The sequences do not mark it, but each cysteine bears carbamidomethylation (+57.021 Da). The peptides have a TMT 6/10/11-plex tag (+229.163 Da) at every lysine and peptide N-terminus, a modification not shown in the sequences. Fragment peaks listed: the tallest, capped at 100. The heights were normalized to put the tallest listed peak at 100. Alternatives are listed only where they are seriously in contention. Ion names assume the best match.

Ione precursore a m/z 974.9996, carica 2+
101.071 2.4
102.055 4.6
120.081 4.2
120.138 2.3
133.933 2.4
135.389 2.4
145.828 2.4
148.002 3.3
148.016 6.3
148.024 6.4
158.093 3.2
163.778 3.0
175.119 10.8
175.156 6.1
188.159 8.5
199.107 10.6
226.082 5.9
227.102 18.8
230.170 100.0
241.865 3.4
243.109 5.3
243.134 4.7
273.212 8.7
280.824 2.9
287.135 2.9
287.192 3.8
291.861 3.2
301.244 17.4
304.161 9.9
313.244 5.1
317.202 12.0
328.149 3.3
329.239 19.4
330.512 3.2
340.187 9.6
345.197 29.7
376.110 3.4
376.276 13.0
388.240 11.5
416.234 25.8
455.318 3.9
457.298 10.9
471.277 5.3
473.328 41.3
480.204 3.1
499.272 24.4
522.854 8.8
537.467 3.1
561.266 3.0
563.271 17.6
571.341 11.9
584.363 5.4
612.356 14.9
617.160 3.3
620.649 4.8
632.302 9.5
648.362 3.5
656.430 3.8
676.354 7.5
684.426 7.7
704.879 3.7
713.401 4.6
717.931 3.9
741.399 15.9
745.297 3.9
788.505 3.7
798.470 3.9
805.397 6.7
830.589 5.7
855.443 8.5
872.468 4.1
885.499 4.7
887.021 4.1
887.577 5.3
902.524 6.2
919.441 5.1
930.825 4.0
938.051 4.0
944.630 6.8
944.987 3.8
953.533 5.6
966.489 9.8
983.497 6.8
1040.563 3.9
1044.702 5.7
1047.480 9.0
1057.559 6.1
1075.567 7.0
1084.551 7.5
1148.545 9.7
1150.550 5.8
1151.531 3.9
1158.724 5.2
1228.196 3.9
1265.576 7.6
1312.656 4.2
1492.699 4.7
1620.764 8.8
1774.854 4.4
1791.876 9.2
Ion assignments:
230.170,whole tag
329.239,b(1)
301.244,a(1)
571.341,b(3)
457.298,b(2)
175.119,y(1)
304.161,y(2)
966.489,parent-NH3 2+
632.302,y(5)
1047.480,y(8)-NH3
1620.764,y(13)
684.426,b(4)
1265.576,y(10)
1075.567,b(7)
1057.559,b(7)-H2O
1492.699,y(12)
885.499,b(6)
102.055,immonium E
798.470,b(5)
1151.531,y(9)
656.430,a(4)
158.093,y(1)-NH3
561.266,y(4)
287.135,y(2)-NH3
101.071,immonium Q
Ranked matches:
1) VQNLNSW[Trp->Kynurenin]LEAQEER (fairly confident)
Chemical formula: C80[13C]4H134N23[15N]O29
Calculated mass: 1947.9853 Da
Share of listed intensity explained: 34%
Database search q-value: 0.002
From protein: Nesprin-2 (Syne2, Q6ZWQ0)
Neutral mass: 1947.985 Da

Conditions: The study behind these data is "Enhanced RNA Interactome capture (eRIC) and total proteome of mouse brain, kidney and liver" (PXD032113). Sample species: Mus musculus. Sample conditions: strain: C57BL/6J; genotype: wild type. Peptides were generated by digestion with trypsin. The mass spectrometer used for acquisition was Orbitrap Fusion Lumos.